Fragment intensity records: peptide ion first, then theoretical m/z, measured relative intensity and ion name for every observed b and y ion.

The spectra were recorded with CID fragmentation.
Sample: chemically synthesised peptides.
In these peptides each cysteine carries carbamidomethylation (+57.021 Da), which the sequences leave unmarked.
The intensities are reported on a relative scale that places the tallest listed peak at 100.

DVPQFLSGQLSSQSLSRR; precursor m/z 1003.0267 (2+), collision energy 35
	312.155  0.1 (b3)
	331.220  0.1 (y2)
	418.252  0.1 (y3)
	440.214  0.1 (b4)
	517.291  0.1 (y9++)
	531.336  0.2 (y4)
	581.320  0.2 (y10++)
	587.282  0.6 (b5)
	609.831  0.7 (y11++)
	618.368  0.3 (y5)
	653.347  0.9 (y12++)
	700.366  0.5 (b6)
	709.889  0.6 (y13++)
	746.427  0.5 (y6)
	783.423  1.3 (y14++)
	787.398  0.5 (b7)
	833.459  0.5 (y7)
	844.420  0.4 (b8)
	847.453  0.7 (y15++)
	895.979  13.4 (y16++)
	915.971  0.5 (b17++)
	920.491  0.7 (y8)
	945.513  100.0 (y17++)
	972.479  3.4 (b9)
	1033.575  0.4 (y9)
	1085.563  0.3 (b10)
	1161.633  0.5 (y10)
	1172.595  0.3 (b11)
	1218.655  0.5 (y11)
	1259.627  0.2 (b12)
	1305.687  0.5 (y12)
	1387.685  0.2 (b13)
	1418.771  0.3 (y13)
	1474.717  0.1 (b14)
	1565.839  0.1 (y14)
	1693.898  0.1 (y15)
	1790.951  0.1 (y16)
	1830.934  1.3 (b17)

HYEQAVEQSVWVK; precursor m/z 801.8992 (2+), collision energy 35
	246.181  4.2 (y2)
	301.130  54.0 (b2)
	364.672  0.2 (b6++)
	429.193  0.9 (b7++)
	430.172  8.0 (b3)
	432.261  36.4 (y3)
	438.235  0.3 (y7++)
	523.287  0.6 (y9++)
	531.329  12.5 (y4)
	536.738  3.3 (b9++)
	558.231  15.4 (b4)
	586.273  1.3 (b10++)
	587.317  1.5 (y10++)
	618.361  25.9 (y5)
	629.268  23.2 (b5)
	679.312  29.8 (b11++)
	728.336  48.6 (b6)
	733.370  4.5 (y12++)
	746.420  25.5 (y6)
	857.379  28.1 (b7)
	875.462  54.2 (y7)
	974.531  41.4 (y8)
	985.437  24.3 (b8)
	1045.568  33.6 (y9)
	1072.469  11.8 (b9)
	1171.538  36.5 (b10)
	1173.626  34.8 (y10)
	1302.669  100.0 (y11)
	1357.617  22.2 (b11)
	1456.686  18.4 (b12)
	1465.732  20.7 (y12)

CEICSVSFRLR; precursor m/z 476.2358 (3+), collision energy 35
	175.119  1.7 (y1)
	288.203  1.2 (y2)
	290.081  16.3 (b2)
	296.190  1.2 (y4++)
	339.706  7.0 (y5++)
	389.240  5.0 (y6++)
	403.165  8.7 (b3)
	432.756  24.0 (y7++)
	444.304  1.1 (y3)
	512.771  85.2 (y8++)
	563.195  1.5 (b4)
	569.313  100.0 (y9++)
	570.252  82.0 (b9++)
	591.373  2.2 (y4)
	626.794  1.3 (b10++)
	633.835  11.8 (y10++)
	650.227  1.5 (b5)
	678.405  0.9 (y5)
	749.296  0.3 (b6)
	777.473  0.4 (y6)
	836.328  0.1 (b7)
	864.505  0.2 (y7)
	983.396  0.1 (b8)
	1024.536  0.1 (y8)
	1139.497  0.1 (b9)

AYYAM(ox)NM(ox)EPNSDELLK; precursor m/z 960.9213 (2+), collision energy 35
	373.281  4.7 (y3)
	398.171  4.6 (b3)
	458.243  0.5 (y8++)
	469.208  3.2 (b4)
	502.324  6.2 (y4)
	596.282  0.4 (y10++)
	616.244  6.9 (b5)
	617.350  6.6 (y5)
	653.303  1.8 (y11++)
	704.383  10.1 (y6)
	726.821  10.1 (y12++)
	730.286  9.0 (b6)
	762.339  33.5 (y13++)
	818.425  2.8 (y7)
	843.871  47.0 (y14++)
	877.322  12.9 (b7)
	915.478  100.0 (y8)
	925.403  8.3 (y15++)
	1006.365  33.0 (b8)
	1044.521  33.6 (y9)
	1103.417  1.5 (b9)
	1191.556  14.8 (y10)
	1217.460  5.0 (b10)
	1304.492  3.5 (b11)
	1305.599  32.1 (y11)
	1419.519  5.8 (b12)
	1452.635  14.1 (y12)
	1523.672  10.4 (y13)
	1548.562  4.7 (b13)
	1661.646  7.5 (b14)
	1686.735  1.7 (y14)
	1774.730  14.1 (b15)

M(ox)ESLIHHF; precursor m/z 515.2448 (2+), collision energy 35
	166.086  6.0 (y1)
	277.085  41.3 (b2)
	277.148  41.3 (y4++)
	303.145  45.0 (y2)
	333.690  1.8 (y5++)
	364.117  21.0 (b3)
	364.176  21.0 (b6++)
	377.206  13.1 (y6++)
	432.705  42.8 (b7++)
	440.204  59.0 (y3)
	441.727  72.8 (y7++)
	477.201  11.4 (b4)
	553.288  51.1 (y4)
	590.285  12.4 (b5)
	666.372  34.3 (y5)
	727.344  26.0 (b6)
	753.404  100.0 (y6)
	864.403  12.7 (b7)
	882.447  10.8 (y7)

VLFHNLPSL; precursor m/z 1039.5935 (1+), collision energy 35
	316.187  0.5 (y3)
	360.228  0.1 (b3)
	429.271  0.7 (y4)
	497.287  4.3 (b4)
	543.314  0.4 (y5)
	611.330  17.8 (b5)
	680.373  7.4 (y6)
	724.414  100.0 (b6)
	821.467  2.1 (b7)
	827.441  7.7 (y7)
	908.499  3.8 (b8)
	940.525  0.5 (y8)

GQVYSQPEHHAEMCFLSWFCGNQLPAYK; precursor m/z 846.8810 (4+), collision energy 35
	239.637  0.2 (y4++)
	285.156  0.5 (b3)
	296.179  0.4 (y5++)
	310.176  8.3 (y2)
	360.208  1.0 (y6++)
	381.213  2.6 (y3)
	412.191  0.4 (b11+++)
	417.229  1.4 (y7++)
	445.740  2.1 (y8++)
	448.219  0.7 (b4)
	455.206  0.9 (b12+++)
	478.266  100.0 (y4)
	525.755  11.0 (y9++)
	535.251  0.8 (b5)
	552.229  0.5 (b14+++)
	582.265  0.7 (b10++)
	591.350  25.2 (y5)
	599.290  9.7 (y10++)
	601.252  2.6 (b15+++)
	617.784  0.9 (b11++)
	663.310  0.9 (b6)
	682.305  1.6 (b12++)
	692.329  8.0 (y11++)
	719.409  7.0 (y6)
	729.984  6.8 (b18+++)
	747.825  3.1 (b13++)
	760.362  0.8 (b7)
	779.007  8.8 (b19+++)
	792.387  1.9 (y13++)
	827.840  10.1 (b14++)
	832.350  15.6 (b20+++)
	832.706  15.6 (y20+++)
	833.452  11.3 (y7)
	865.922  1.5 (y14++)
	875.721  0.7 (y21+++)
	889.372  5.9 (b22+++)
	889.405  5.9 (b8)
	890.473  26.4 (y8)
	901.375  12.5 (b15++)
	950.758  1.6 (y23+++)
	957.917  34.9 (b16++)
	979.768  3.2 (y24+++)
	1002.104  28.3 (b25+++)
	1026.464  20.5 (b9)
	1034.123  6.3 (y25+++)
	1050.504  21.3 (y9)
	1094.472  35.4 (b18++)
	1109.832  1.0 (y27+++)
	1111.497  3.5 (y18++)
	1163.523  4.1 (b10)
	1168.007  31.5 (b19++)
	1180.026  0.9 (y19++)
	1197.572  6.8 (y10)
	1234.560  0.6 (b11)
	1248.022  6.6 (b20++)
	1313.077  0.6 (y21++)
	1333.554  2.3 (b22++)
	1361.604  0.7 (y22++)
	1363.603  0.1 (b12)
	1383.651  2.8 (y11)
	1397.583  7.0 (b23++)
	1454.125  3.2 (b24++)
	1470.683  0.4 (y12)
	1502.652  0.2 (b25++)
	1538.170  0.1 (b26++)
	1550.681  0.1 (y25++)

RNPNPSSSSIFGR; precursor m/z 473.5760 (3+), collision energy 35
	136.079  0.3 (b2++)
	175.119  3.2 (y1)
	232.140  12.3 (y2)
	241.627  2.6 (b4++)
	246.650  1.9 (y4++)
	271.151  2.4 (b2)
	290.154  8.8 (b5++)
	290.166  8.8 (y5++)
	333.670  52.2 (b6++)
	333.682  52.2 (y6++)
	368.204  32.2 (b3)
	377.186  14.2 (b7++)
	377.198  14.2 (y7++)
	379.209  100.0 (y3)
	420.702  8.5 (b8++)
	420.714  8.5 (y8++)
	464.218  87.6 (b9++)
	469.241  2.2 (y9++)
	482.247  16.2 (b4)
	492.293  54.6 (y4)
	520.760  85.7 (b10++)
	579.300  26.3 (b5)
	579.325  26.3 (y5)
	594.294  35.4 (b11++)
	622.805  4.3 (b12++)
	666.332  25.2 (b6)
	666.357  25.2 (y6)
	753.364  39.9 (b7)
	753.389  39.9 (y7)
	840.396  2.8 (b8)
	840.421  2.8 (y8)
	927.428  2.4 (b9)
	937.474  1.1 (y9)
	1040.512  0.1 (b10)